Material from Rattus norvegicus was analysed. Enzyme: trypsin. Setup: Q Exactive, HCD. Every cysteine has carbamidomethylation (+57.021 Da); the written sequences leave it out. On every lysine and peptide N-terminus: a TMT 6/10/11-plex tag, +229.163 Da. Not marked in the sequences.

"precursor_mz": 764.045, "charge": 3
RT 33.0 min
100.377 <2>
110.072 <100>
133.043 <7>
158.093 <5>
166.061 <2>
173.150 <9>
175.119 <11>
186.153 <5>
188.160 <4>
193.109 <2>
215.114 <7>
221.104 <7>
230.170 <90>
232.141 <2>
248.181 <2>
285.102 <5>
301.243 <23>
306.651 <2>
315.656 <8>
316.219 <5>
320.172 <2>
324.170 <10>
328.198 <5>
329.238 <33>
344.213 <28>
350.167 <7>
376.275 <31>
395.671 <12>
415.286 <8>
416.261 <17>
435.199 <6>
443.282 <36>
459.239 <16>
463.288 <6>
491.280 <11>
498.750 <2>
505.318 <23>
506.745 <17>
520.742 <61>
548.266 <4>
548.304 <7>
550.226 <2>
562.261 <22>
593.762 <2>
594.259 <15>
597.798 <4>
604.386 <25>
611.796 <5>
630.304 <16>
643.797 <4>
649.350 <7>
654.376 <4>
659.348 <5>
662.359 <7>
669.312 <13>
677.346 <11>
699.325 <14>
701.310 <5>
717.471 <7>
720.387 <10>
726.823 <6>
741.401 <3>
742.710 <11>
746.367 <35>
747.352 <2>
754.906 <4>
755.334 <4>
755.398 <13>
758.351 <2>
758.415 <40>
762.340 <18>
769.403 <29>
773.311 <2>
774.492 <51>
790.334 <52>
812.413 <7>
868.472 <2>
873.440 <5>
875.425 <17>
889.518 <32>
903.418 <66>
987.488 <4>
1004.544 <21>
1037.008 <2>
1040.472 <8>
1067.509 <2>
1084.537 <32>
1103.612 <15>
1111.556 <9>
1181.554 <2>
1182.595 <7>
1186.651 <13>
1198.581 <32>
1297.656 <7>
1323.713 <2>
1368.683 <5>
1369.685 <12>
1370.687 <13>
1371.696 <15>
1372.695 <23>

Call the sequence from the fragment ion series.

Precursor m/z 764.045, charge 3+, neutral mass 2289.113 Da.

The y series is read from the C-terminus and starts from water plus a proton (19.018):
y1 376.275: +357.257 = K(+229.16)
y2 505.318: +129.043 = E
y3 604.386: +99.068 = V
y4 717.471: +113.085 = L/I
y5 774.492: +57.021 = G
y6 889.518: +115.026 = maybe D
y7 1004.544: +115.026 = D
y8 1103.612: +99.068 = V
The whole peptide (MH+) lies 1186.51 above the last y ion, matching a gap, left open

b ions in order from the N-terminus, measured from a proton (1.007):
b1 344.213: +343.206 = N with the terminal +229.16
b2 459.239: +115.026 = D
b4 630.304: +171.065 = a gap, perhaps G + N
b5 790.334: +160.030 = C(+57.02)
b6 903.418: +113.084 = L/I
b7 1040.472: +137.054 = H

From b 1040.472, y 1103.612 and the neutral mass: 147.04 = M(+15.99)

These singly charged ions give only part of the sequence: ND(171.065 Da)CLHM(+15.99)VD(115.026 Da)GLVEK. I and L are not distinguished.

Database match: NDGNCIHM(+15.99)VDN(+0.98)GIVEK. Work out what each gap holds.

Gap 171.065 -> GN (171.064)
Gap 115.026 -> N(+0.98) (115.027)
Total: 2289.114 Da calculated, 2289.113 Da from the precursor.

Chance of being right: 99%
Fragment assignments:
H immonium	110.07
C(cam) immonium	133.04
tag ion	230.17
HM(+15.99) internal	285.10
a1	316.22
b1	344.21
y1	376.28
b2	459.24
y2	505.32
b7^2	520.74
b8^2	594.26
y3	604.39
b4	630.30
b9^2	643.80
b10^2	701.31
y4	717.47
precursor-CH4SO^3	742.71
a5	762.34
b5-NH3	773.31
y5	774.49
b5	790.33
a6	875.43
y6	889.52
b6	903.42
y7	1004.54
b7	1040.47
y8	1103.61
y9-CH4SO	1186.65
y10-CH4SO	1323.71
y10-H2O	1369.69
y10-NH3	1370.69
y10-NH3 13C	1371.70
y10-NH3 13C2	1372.70